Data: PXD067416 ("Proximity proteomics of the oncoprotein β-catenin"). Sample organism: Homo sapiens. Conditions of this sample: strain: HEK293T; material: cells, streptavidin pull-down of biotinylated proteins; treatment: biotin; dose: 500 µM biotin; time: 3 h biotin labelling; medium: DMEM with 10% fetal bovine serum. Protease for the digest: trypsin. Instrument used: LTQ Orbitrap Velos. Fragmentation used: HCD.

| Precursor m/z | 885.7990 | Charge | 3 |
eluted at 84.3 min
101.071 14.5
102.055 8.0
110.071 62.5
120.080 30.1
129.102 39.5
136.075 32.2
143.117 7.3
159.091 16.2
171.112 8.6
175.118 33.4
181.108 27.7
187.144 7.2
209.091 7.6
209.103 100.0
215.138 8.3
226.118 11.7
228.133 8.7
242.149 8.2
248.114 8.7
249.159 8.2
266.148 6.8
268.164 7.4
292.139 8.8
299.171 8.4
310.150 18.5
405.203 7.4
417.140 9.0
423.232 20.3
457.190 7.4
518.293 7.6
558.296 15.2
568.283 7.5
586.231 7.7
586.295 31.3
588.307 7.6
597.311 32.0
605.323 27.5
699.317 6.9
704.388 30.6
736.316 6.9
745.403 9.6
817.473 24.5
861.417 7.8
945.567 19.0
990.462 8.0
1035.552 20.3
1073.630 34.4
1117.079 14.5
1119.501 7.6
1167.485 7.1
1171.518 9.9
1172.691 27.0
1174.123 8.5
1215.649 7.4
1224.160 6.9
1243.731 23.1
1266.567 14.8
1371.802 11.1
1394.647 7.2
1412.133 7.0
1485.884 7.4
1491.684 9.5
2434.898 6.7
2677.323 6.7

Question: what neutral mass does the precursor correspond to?
Using (m/z − 1.00728) × 3, the mass is 2654.375 Da.

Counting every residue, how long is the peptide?
23 residues in total.

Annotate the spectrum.
imm(Q) 101.07, imm(E) 102.06, imm(H) 110.07, imm(Y) 136.08, internal-AV-CO 143.12, internal-AV 171.11, y1 175.12, a2 181.11, internal-TI-CO 187.14, b2 209.10, internal-TI 215.14, internal-VQ 228.13, internal-LQ 242.15, b3-H2O 292.14, internal-QAV 299.17, b3 310.15, y3 405.20, b4 423.23, internal-PTEE 457.19, y4 518.29, b5-H2O 568.28, internal-PTEEE 586.23, b5 586.30, y5 605.32, internal-PTEEEL 699.32, y6 704.39, y7 817.47, y8 945.57, y18²⁺ 1035.55, y9 1073.63, y19²⁺ 1117.08, b10 1171.52, y10 1172.69, y21²⁺ 1224.16, y11 1243.73, y12 1371.80, b12-H2O 1394.65

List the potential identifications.
HATIYPTEEELQAVQKIVSITER - 90%
Further peaks fit a co-eluting peptide: ANHGPGMAMNWPQFEEWSADLNR [z=3] - y5 588.31, b8 736.32, y7 861.42, y8 990.46, y9 1119.50, y10 1266.57, y12 1491.68